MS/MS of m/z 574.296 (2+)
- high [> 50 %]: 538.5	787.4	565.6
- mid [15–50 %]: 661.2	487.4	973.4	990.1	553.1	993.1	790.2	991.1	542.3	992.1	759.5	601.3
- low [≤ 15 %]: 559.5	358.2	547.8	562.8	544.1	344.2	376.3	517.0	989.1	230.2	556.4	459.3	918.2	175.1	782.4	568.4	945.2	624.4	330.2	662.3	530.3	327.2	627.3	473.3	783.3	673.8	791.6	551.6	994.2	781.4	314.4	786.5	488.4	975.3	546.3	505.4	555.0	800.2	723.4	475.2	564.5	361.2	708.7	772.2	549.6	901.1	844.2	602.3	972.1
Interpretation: [+229.1629]-QEGGWWR
Match confidence: 99%
Modified residues: a TMT 6/10/11-plex tag on the N-terminus
Molecular formula: C50[13C]4H75N14[15N]O13
Monoisotopic mass: 1146.5773 Da
Share of listed intensity explained: 42%
Cleavages seen: 6 of 6
Source protein: 1-phosphatidylinositol 4,5-bisphosphate phosphodiesterase gamma-1 (PLCG1, P19174)
Location: 824-830
Observed mass: 1146.577 Da
Fragment matches: y1 (175.1); y2 (361.2); y5 (661.2); y6 (790.2); b1 (358.2); b2 (487.4); b3 (544.1); b4 (601.3); b5 (787.4); b6 (973.4); y2-NH3 (344.2); y3-NH3 (530.3); y6-H2O (772.2); a1 (330.2); a2 (459.3); parent-H2O++ (565.6); b2 isotope (488.4); b4 isotope (602.3); y5 isotope (662.3)

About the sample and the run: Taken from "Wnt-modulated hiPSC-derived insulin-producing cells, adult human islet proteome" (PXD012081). The sample was prepared from Homo sapiens. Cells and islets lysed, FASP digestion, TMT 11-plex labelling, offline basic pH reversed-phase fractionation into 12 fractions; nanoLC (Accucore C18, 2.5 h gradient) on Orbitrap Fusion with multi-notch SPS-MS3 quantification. Recorded for this sample: run type: fraction series; material: hiPSC-derived pancreatic endocrine cells and adult pancreatic islets (mixed in TMT pool); extract: basic pH reversed-phase peptide fraction. Proteolytic enzyme: trypsin. Mass spectrometer: Orbitrap Fusion. Fragmentation method: CID. Fragment tolerance: 0.5 m/z.